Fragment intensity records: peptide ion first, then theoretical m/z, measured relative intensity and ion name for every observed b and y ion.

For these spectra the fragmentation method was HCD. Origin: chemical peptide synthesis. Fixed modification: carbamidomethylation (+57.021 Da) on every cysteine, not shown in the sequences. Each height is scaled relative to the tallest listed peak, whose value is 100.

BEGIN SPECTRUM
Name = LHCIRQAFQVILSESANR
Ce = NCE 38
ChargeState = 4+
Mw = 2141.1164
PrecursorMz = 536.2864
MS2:
577.798[100%] = b9++
663.306[72%] = y6
776.390[55%] = y7
447.231[51%] = y4
251.150[50%] = b2
513.769[36%] = b8++
440.235[32%] = b7++
576.274[27%] = y5
175.119[21%] = y1
1026.530[20%] = b8
1154.589[14%] = b9
360.199[12%] = y3
411.181[9%] = b3
879.462[8%] = b7
889.474[7%] = y8
289.162[6%] = y2
404.716[6%] = b6++
1253.657[4%] = b10
END SPECTRUM

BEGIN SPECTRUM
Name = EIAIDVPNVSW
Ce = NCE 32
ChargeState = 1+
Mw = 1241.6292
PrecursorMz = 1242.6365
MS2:
602.293[100%] = y5
314.171[20%] = b3
542.282[20%] = b5
243.134[10%] = b2
641.350[10%] = b6
292.129[9%] = y2
701.362[8%] = y6
852.446[6%] = b8
205.097[5%] = y1
391.198[5%] = y3
427.255[4%] = b4
505.241[2%] = y4
951.515[2%] = b9
END SPECTRUM

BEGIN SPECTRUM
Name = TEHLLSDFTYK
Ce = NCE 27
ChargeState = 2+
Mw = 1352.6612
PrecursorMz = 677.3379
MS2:
562.293[100%] = y9++
873.435[41%] = y7
368.156[36%] = b3
986.519[30%] = y8
760.351[21%] = y6
481.241[19%] = b4
558.292[11%] = y4
594.325[11%] = b5
310.176[9%] = y2
1123.578[9%] = y9
147.113[6%] = y1
796.384[6%] = b7
626.814[5%] = y10++
231.098[4%] = b2
411.224[4%] = y3
673.319[4%] = y5
1044.500[4%] = b9
681.357[2%] = b6
943.452[2%] = b8
1207.563[1%] = b10
END SPECTRUM

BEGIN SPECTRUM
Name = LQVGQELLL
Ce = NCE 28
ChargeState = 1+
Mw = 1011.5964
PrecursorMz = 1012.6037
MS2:
768.425[100%] = b7
655.341[73%] = b6
881.509[62%] = b8
242.150[45%] = b2
771.461[25%] = y7
341.218[20%] = b3
526.298[20%] = b5
398.240[16%] = b4
615.371[6%] = y5
672.393[4%] = y6
899.520[4%] = y8
245.186[3%] = y2
487.313[3%] = y4
358.270[2%] = y3
END SPECTRUM

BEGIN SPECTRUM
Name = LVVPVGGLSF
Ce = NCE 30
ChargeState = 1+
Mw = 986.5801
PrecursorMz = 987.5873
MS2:
676.366[100%] = y7
213.160[22%] = b2
775.435[17%] = y8
312.228[10%] = b3
253.118[9%] = y2
409.281[8%] = b4
480.245[7%] = y5
735.476[6%] = b8
579.314[3%] = y6
END SPECTRUM

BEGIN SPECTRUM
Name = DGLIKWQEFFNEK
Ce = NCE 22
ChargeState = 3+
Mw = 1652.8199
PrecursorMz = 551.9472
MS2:
684.851[100%] = y10++
628.309[31%] = y9++
286.140[24%] = b3
684.335[17%] = y5
741.393[15%] = y11++
537.267[12%] = y4
813.378[10%] = y6
173.056[7%] = b2
769.904[7%] = y12++
399.224[5%] = b4
342.671[3%] = y5++
390.198[3%] = y3
485.753[3%] = b8++
713.398[3%] = b6
970.499[3%] = b8
1127.516[3%] = y8
147.113[2%] = y1
421.232[2%] = b7++
564.261[2%] = y8++
END SPECTRUM

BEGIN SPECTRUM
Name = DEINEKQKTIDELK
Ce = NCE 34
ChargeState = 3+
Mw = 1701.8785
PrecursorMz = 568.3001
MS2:
245.077[100%] = b2
260.197[46%] = y2
147.113[42%] = y1
673.370[27%] = y11++
729.912[25%] = y12++
718.398[13%] = y6
358.161[12%] = b3
504.266[12%] = y4
389.239[11%] = y3
617.350[9%] = y5
551.827[8%] = y9++
616.348[6%] = y10++
846.493[5%] = y7
974.552[4%] = y8
543.775[3%] = b9++
600.317[3%] = b10++
423.750[2%] = y7++
657.830[2%] = b11++
1086.543[2%] = b9
472.204[1%] = b4
601.246[1%] = b5
722.352[1%] = b12++
794.433[1%] = y13++
857.400[1%] = b7
1102.647[1%] = y9
END SPECTRUM